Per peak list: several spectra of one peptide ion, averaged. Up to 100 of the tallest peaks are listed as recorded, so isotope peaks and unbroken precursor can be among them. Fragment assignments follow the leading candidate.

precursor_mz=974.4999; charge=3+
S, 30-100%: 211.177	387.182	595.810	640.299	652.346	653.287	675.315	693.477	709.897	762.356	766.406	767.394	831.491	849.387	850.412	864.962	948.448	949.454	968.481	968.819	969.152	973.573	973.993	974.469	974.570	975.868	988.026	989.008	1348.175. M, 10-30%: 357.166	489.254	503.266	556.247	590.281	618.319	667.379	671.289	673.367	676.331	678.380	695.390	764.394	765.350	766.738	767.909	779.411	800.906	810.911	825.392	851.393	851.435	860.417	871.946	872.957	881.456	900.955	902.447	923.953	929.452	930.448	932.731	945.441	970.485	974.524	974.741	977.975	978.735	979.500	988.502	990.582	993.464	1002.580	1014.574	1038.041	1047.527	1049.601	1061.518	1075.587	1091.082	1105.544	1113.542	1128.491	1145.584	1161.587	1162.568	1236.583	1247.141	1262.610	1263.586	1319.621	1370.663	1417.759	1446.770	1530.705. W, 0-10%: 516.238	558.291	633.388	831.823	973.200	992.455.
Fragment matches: 618.319: y6; 675.315: y7 +G; 762.356: y8 +S; 849.387: y9 +S; 948.448: y10 +V; 1047.527: y11 +V; 1161.587: y13 +GG; 1262.610: y14 +T; 1319.621: y15 +G; 671.289: b7; 992.455: b10 +AIH; 595.810: b12 2+ +VV; 652.346: b13 2+ +L; 766.406: b15 2+ +LD; 800.906: y18-H2O 2+; 653.287: b7-H2O; 871.946: b18-H2O 2+; 900.955: b19-NH3 2+; 929.452: b20-NH3 2+; 968.481: precursor-H2O 3+; 949.454: y10 13C; 968.819: precursor-H2O 3+ 13C; 969.152: precursor-H2O 3+ 13C2
Ranking: {"VEGEQGAAIHVVLLDAGTGGVVSSGPESSAK": "probable"}
Mods: none
Theoretical neutral mass: 2920.4778 Da
Bond coverage: 14 of 30
Order not shown by the fragments: V1-A7, A8-H10, L14-D15, P26-K31

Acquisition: Taxonomy: Zea mays. The fragmentation method was CID.